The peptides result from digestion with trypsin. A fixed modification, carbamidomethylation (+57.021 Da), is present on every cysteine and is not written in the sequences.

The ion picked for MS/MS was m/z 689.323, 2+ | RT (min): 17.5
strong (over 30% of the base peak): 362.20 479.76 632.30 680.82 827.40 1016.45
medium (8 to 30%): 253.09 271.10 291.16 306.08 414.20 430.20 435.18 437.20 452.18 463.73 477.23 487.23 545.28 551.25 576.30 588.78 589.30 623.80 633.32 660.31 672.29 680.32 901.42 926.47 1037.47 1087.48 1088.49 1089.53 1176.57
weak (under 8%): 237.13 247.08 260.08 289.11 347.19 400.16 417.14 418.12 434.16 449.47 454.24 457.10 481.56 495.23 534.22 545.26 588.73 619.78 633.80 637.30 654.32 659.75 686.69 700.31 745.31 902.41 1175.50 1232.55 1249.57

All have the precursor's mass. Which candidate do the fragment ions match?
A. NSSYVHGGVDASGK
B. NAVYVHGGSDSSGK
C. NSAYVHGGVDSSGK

Option A. Matched ions (b and y): 20 for A, 3 for B and 5 for C.

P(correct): 0.99
Explained peaks: 237.13 [int(VH)], 271.10 [b3-H2O+], 289.11 [b3+], 291.16 [y3+], 362.20 [y4+], 414.20 [y9++], 437.20 [int(SSYV)], 452.18 [b4+], 463.73 [y10++], 477.23 [y5+], 487.23 [int(SYVH)], 534.22 [b5-NH3+], 545.28 [y11++], 551.25 [b5+], 576.30 [y6+], 588.78 [y12++], 623.80 [y13-NH3++], 632.30 [y13++], 633.32 [y7+], 680.32 [precursor-H2O++], 680.82 [precursor-NH3++], 827.40 [y9+], 901.42 [b9+], 926.47 [y10+], 1016.45 [b10+], 1087.48 [b11+], 1089.53 [y11+], 1176.57 [y12+]